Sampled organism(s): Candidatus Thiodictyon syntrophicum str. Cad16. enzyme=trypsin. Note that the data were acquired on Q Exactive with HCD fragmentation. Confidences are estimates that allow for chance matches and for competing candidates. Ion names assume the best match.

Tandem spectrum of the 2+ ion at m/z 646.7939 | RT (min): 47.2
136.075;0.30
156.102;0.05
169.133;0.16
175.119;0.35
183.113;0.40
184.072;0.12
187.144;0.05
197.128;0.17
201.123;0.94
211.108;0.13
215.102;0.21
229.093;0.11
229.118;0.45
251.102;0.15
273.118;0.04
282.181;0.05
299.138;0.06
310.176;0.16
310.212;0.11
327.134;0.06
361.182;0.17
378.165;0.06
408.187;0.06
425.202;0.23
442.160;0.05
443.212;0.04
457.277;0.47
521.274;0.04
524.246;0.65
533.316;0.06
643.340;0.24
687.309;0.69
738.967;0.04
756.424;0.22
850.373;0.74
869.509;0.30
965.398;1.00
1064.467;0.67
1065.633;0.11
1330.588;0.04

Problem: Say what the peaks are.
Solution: 175.119 (y1 +R), 361.182 (y3 +AD), 524.246 (y4 +Y), 687.309 (y5 +Y), 850.373 (y6 +Y), 965.398 (y7 +D), 1064.467 (y8 +V), 229.118 (b2 +EV), 443.212 (b4 +VD), 273.118 (y2-NH3), 211.108 (b2-H2O), 310.176 (b3-H2O), 425.202 (b4-H2O), 201.123 (a2), 215.102 (int. VD), 299.138 (int. YY-CO), 327.134 (int. YY), 378.165 (int. VDY), 442.160 (int. DYY), 136.075 (Imm-Y)

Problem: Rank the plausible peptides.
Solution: EVVDYYYADR
ID confidence: 0.99
Likely interfering peptide: NNPVLIGEPGVGK, charge 2, m/z 647.36; its peaks: 229.093 (b2), 457.277 (y5), 643.340 (y7), 756.424 (y8), 869.509 (y9), 1065.633 (y11)